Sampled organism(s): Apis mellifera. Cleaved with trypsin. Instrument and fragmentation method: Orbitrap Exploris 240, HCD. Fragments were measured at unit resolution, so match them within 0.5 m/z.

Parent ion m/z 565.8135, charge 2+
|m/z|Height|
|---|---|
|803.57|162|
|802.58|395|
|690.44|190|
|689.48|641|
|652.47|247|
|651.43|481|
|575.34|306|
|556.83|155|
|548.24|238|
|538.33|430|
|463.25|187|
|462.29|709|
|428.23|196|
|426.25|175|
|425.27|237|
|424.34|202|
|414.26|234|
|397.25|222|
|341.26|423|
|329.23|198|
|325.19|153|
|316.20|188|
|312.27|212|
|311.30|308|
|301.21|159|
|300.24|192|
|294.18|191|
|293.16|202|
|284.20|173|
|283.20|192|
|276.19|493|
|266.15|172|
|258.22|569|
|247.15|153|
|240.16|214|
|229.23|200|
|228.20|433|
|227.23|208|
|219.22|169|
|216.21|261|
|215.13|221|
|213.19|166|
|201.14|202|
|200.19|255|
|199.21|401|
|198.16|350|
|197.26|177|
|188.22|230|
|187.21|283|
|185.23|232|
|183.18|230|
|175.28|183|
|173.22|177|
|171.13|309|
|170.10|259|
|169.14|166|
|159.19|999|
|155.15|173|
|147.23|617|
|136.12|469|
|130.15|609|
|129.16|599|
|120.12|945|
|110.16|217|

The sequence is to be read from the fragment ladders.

Precursor neutral mass is 1129.612 Da (m/z 565.8135, charge state 2+).

y-ion ladder, read starting at the C-terminus, from H2O plus a proton (19.018):
y1 147.23: +128.21 = K/Q
y2 276.19: +128.96 = E
y3 462.29: +186.10 = W
y4 575.34: +113.05 = L/I
y5 689.48: +114.14 = N
y6 802.58: +113.10 = L/I
Subtracting the last y ion from MH+: 328.04 = unidentified residues

b ions in order from the N-terminus, measured from a proton (1.007):
b2 216.21: +215.20 = a gap consistent with K/Q + S, or N + T
b3 329.23: +113.02 = L/I

From these steps alone: {215.20}LLNLWE(K/Q). Mass does not tell L from I, so L stands for either.

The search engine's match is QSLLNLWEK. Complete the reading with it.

215.20 Da is QS, whose residues add up to 215.091.
The whole peptide comes to 1129.613 Da, against 1129.612 measured.

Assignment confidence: near certain
Ions assigned: 129.16 -> y1-H2O | 147.23 -> y1 | 159.19 -> W immonium | 198.16 -> b2-H2O | 199.21 -> b2-NH3 | 216.21 -> b2 | 276.19 -> y2 | 311.30 -> b3-H2O | 329.23 -> b3 | 424.34 -> b4-H2O | 462.29 -> y3 | 463.25 -> y3+i | 556.83 -> parent-H2O(2+) | 575.34 -> y4 | 651.43 -> b6-H2O | 689.48 -> y5 | 690.44 -> y5+i | 802.58 -> y6 | 803.57 -> y6+i